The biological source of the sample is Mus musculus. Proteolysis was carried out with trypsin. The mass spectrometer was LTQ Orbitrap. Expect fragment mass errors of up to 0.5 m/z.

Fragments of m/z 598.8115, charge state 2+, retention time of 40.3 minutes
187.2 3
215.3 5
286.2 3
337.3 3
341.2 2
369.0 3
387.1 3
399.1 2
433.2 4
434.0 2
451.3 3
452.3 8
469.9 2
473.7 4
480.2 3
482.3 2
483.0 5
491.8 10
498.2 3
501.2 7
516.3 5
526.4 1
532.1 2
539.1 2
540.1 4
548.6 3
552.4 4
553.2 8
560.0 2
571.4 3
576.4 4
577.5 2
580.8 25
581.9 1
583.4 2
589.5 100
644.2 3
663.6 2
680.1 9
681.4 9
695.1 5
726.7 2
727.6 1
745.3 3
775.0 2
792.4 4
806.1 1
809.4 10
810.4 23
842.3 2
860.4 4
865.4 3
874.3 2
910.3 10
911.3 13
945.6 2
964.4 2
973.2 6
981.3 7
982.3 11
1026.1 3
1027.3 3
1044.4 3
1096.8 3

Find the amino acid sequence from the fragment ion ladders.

Taking the precursor at m/z 598.8115 with its charge of 2+, we get a neutral mass of 1195.608 Da.

From a start of water plus a proton (19.018), the y ions read from the C-terminal end:
y(n) 337.3: +318.3 = an unread stretch
y(n) 452.3: +115.0 = D
y(n) 553.2: +100.9 = T
y(n) 681.4: +128.2 = K/Q
y(n) 810.4: +129.0 = E
y(n) 911.3: +100.9 = T
y(n) 982.3: +71.0 = A
Subtracting the last y ion from MH+: 214.3 = a gap (could be D + V, or L/I + T, in either order)

Starting from a proton (1.007), the b series reads from the N-terminus:
b(n) 286.2: +285.2 = a gap (could be E + R, or V + W, in either order)
b(n) 387.1: +100.9 = T
b(n) 516.3: +129.2 = E
b(n) 644.2: +127.9 = K/Q
b(n) 745.3: +101.1 = T
b(n) 860.4: +115.1 = D
b(n) 1044.4: +184.0 = a gap (could be A + L/I, or P + S, in either order)
Last b ion to MH+ minus water: 134.2 = an unread stretch

So far the sequence reads [gap 214.3]ATE(K/Q)TD[gap 184.0][gap 134.2], with masses in place of the unread parts.

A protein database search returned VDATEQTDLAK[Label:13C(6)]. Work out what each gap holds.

214.3 = VD (calculated 214.095)
184.0 = LA (calculated 184.121)
134.2 = K[Label:13C(6)] (calculated 134.115)
The peptide's calculated mass is 1195.603 Da.

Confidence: 99%
Peak assignments:
| m/z | ion |
|---|---|
| 187.2 | a2 |
| 286.2 | b3 |
| 337.3 | y3 |
| 387.1 | b4 |
| 452.3 | y4 |
| 491.8 | y9^2 |
| 498.2 | b5-H2O |
| 516.3 | b5 |
| 553.2 | y5 |
| 589.5 | precursor-H2O^2 |
| 644.2 | b6 |
| 681.4 | y6 |
| 745.3 | b7 |
| 792.4 | y7-H2O |
| 810.4 | y7 |
| 860.4 | b8 |
| 911.3 | y8 |
| 982.3 | y9 |
| 1027.3 | b10-NH3 |
| 1044.4 | b10 |